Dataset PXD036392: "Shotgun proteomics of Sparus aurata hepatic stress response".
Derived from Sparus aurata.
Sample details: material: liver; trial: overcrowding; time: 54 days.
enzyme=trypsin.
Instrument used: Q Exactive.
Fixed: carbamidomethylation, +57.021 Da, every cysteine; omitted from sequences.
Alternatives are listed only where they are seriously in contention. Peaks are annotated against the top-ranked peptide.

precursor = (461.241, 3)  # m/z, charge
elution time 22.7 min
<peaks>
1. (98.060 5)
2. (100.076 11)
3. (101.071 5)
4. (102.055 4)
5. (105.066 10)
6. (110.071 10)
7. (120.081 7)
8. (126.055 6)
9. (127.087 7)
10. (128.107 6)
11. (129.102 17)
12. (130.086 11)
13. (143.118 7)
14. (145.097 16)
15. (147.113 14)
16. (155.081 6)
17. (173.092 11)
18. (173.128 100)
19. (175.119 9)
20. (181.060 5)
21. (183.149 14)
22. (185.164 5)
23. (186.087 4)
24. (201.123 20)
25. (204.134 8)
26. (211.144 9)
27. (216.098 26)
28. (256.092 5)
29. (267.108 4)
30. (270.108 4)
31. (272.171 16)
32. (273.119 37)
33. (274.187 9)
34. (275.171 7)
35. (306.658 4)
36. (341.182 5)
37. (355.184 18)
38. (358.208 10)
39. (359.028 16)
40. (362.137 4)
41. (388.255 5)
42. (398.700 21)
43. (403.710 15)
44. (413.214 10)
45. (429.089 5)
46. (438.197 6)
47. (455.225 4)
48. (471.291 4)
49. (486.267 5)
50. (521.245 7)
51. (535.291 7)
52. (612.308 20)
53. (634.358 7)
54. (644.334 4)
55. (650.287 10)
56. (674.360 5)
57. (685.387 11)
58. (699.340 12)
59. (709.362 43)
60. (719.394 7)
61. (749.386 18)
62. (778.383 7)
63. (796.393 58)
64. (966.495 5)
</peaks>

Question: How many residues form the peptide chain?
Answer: Residue count: 13.

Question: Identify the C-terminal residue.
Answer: That is lysine (K).

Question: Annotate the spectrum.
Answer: 147.11 = y1 +K, 413.21 = y3 +HE, 612.31 = y5 +AQ, 306.66 = y5^2, 699.34 = y6 +S, 796.39 = y7 +P, 398.70 = y7^2, 966.50 = y9 +GI, 201.12 = b2 +SL, 129.10 = y1-18, 130.09 = y1-17, 778.38 = y7-18, 455.23 = b5-18, 173.13 = a2, 273.12 = int. SQG, 521.25 = int. PSAQH, 650.29 = int. PSAQHE, 101.07 = immonium Q, 102.06 = immonium E, 110.07 = immonium H

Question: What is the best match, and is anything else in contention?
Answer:
1) SLSQGIPSAQHEK 99%

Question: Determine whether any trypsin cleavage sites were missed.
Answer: No.

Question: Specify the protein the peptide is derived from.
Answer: Very long-chain specific acyl-CoA dehydrogenase, mitochondrial (ACADVL, A0A671WET0), residues 593 to 605.

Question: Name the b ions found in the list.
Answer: b2.

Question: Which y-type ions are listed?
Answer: y1, y3, y5, y6, y7 and y9.